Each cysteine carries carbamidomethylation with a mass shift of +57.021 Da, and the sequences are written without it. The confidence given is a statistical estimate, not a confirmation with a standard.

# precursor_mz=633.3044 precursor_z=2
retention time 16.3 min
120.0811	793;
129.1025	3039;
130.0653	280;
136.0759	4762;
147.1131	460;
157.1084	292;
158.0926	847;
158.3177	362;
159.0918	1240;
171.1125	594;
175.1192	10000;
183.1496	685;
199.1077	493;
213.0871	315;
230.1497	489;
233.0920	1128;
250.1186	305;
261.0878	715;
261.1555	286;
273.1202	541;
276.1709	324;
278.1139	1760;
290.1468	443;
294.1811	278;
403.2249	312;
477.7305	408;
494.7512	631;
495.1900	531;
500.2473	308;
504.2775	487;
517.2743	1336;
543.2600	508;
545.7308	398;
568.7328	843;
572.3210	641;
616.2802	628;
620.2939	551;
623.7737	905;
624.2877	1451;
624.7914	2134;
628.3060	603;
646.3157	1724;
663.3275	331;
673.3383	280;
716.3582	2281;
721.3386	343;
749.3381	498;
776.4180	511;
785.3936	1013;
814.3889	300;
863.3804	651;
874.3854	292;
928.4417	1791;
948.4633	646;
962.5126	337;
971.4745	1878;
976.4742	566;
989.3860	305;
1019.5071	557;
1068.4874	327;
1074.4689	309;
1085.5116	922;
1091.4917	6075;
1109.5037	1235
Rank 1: YNWRENLDR
Confidence: confident
Modifications: none; Chemical formula: C55H80N18O17; Mass error: -0.5 ppm; Intensity explained: 61%; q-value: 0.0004; From protein: Prothrombin (F2, P00734); Position in protein: 453-461; Taxon: Homo sapiens
Assignments:
120.0811	793 = ?;
129.1025	3039 = ?;
130.0653	280 = ?;
136.0759	4762 = Imm-Y;
147.1131	460 = ?;
157.1084	292 = y1-H2O;
158.0926	847 = y1-NH3;
158.3177	362 = ?;
159.0918	1240 = Imm-W;
171.1125	594 = ?;
175.1192	10000 = y1;
183.1496	685 = ?;
199.1077	493 = ?;
213.0871	315 = ?;
230.1497	489 = ?;
233.0920	1128 = ?;
250.1186	305 = a2;
261.0878	715 = b2-NH3;
261.1555	286 = ?;
273.1202	541 = y2-NH3;
276.1709	324 = ?;
278.1139	1760 = b2;
290.1468	443 = y2;
294.1811	278 = ?;
403.2249	312 = ?;
477.7305	408 = ?;
494.7512	631 = y7(2+);
495.1900	531 = ?;
500.2473	308 = y4-NH3;
504.2775	487 = ?;
517.2743	1336 = y4;
543.2600	508 = y8-NH3(2+);
545.7308	398 = ?;
568.7328	843 = ?;
572.3210	641 = ?;
616.2802	628 = ?;
620.2939	551 = b4;
623.7737	905 = ?;
624.2877	1451 = ?;
624.7914	2134 = precursor-NH3(2+);
628.3060	603 = y5-H2O;
646.3157	1724 = y5;
663.3275	331 = ?;
673.3383	280 = ?;
716.3582	2281 = ?;
721.3386	343 = a5;
749.3381	498 = b5;
776.4180	511 = ?;
785.3936	1013 = y6-NH3;
814.3889	300 = ?;
863.3804	651 = b6;
874.3854	292 = ?;
928.4417	1791 = ?;
948.4633	646 = ?;
962.5126	337 = ?;
971.4745	1878 = y7-NH3;
976.4742	566 = ?;
989.3860	305 = ?;
1019.5071	557 = ?;
1068.4874	327 = ?;
1074.4689	309 = b8-NH3;
1085.5116	922 = y8-NH3;
1091.4917	6075 = b8;
1109.5037	1235 = ?

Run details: Organism of origin: Homo sapiens. Experimental condition: material: serum; clinical group: HLA-conferred type 1 diabetes risk; time: time of delivery. The digestion used trypsin. Spectra were recorded on Q Exactive HF using HCD fragmentation.